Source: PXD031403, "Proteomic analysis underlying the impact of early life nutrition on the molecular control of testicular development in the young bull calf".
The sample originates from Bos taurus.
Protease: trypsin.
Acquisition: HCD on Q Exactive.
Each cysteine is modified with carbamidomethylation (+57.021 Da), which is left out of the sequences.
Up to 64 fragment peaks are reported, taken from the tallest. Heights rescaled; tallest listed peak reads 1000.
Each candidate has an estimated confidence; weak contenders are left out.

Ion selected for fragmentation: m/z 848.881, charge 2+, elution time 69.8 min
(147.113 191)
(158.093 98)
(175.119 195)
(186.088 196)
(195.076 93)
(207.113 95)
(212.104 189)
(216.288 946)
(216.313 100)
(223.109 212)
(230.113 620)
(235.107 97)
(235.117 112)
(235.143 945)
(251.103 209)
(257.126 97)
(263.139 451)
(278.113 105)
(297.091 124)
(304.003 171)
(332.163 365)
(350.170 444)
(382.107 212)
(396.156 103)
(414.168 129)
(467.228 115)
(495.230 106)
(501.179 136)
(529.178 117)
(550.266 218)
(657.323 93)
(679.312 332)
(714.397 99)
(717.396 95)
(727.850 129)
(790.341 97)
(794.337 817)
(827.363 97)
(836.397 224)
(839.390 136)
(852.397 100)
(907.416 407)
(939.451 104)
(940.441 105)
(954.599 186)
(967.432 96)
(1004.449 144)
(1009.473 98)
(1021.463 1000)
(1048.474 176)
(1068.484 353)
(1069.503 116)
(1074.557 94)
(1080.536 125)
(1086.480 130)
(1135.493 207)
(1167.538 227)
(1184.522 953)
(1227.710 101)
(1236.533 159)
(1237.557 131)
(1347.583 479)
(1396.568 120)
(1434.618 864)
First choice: no reliable match